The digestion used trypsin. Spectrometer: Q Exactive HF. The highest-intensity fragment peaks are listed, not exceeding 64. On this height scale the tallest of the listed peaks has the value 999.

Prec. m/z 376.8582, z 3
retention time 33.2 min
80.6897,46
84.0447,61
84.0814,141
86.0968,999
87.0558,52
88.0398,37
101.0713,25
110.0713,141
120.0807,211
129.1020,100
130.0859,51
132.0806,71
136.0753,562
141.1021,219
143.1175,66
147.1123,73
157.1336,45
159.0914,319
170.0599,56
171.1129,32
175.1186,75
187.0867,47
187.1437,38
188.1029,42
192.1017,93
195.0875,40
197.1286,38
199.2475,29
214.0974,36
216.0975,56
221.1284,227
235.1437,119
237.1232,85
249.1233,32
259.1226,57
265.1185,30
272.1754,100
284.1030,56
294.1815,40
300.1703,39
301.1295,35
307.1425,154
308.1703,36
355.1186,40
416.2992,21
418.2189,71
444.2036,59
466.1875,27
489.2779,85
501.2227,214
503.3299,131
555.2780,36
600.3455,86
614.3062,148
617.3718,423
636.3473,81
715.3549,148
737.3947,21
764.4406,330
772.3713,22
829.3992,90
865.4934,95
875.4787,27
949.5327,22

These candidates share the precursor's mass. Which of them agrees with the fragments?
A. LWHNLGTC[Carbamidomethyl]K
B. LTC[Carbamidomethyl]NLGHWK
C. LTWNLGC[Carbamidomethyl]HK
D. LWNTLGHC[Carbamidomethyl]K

Best fit: D

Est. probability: 0.98
Assigned peaks: y1 147.1123, y2 307.1425, y3 444.2036, y4 501.2227, y5 614.3062, y6 715.3549, y7 829.3992, b2 300.1703, y1-H2O 129.1020, y1-NH3 130.0859, a2 272.1754, int(LGH) 308.1703, int(GHC[Carbamidomethyl]) 355.1186, imm K-NH3 84.0814, imm L/I 86.0968, imm N 87.0558, imm H 110.0713, imm W 159.0914
Probably co-isolated: VYTFNSIRK (3+), giving y3 416.2992, y4 503.3299, y5 617.3718, y6 764.4406, y7 865.4934